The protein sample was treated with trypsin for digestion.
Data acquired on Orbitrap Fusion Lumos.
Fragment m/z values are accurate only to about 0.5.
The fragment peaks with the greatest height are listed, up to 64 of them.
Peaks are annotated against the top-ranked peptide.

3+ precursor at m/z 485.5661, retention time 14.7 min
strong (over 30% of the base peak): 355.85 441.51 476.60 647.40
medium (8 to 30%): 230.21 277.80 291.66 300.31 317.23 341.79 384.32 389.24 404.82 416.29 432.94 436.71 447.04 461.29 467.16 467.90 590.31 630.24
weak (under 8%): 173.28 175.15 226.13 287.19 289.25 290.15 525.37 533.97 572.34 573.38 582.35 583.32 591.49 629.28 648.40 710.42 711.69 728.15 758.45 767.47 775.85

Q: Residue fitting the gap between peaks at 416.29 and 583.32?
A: Gap: 167.03 | Match: serine (S) with phosphorylation | Residue mass: 167.00

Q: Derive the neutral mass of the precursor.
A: The m/z less the proton mass (1.00728), all multiplied by 3, is 1453.676 Da.

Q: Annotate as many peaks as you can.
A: 175.15 is y1; 289.25 is a1; 290.15 is y2; 317.23 is b1; 355.85 is b5-98^2+; 384.32 is b6-98^2+; 389.24 is y3; 404.82 is b5^2+; 416.29 is b2; 436.71 is y8^2+; 441.51 is b7-98^2+; 533.97 is b8^2+; 582.35 is b4-98; 583.32 is b3; 590.31 is y5; 591.49 is y5 isotope; 629.28 is y6-18; 647.40 is y6; 648.40 is y6 isotope; 710.42 is b5-98; 758.45 is y7-17; 767.47 is b6-98

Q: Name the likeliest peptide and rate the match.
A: (tmt)-SVS(ph)PQGNSVDR (98%)

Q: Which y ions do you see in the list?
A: y1, y2, y3, y5, y6 and y8.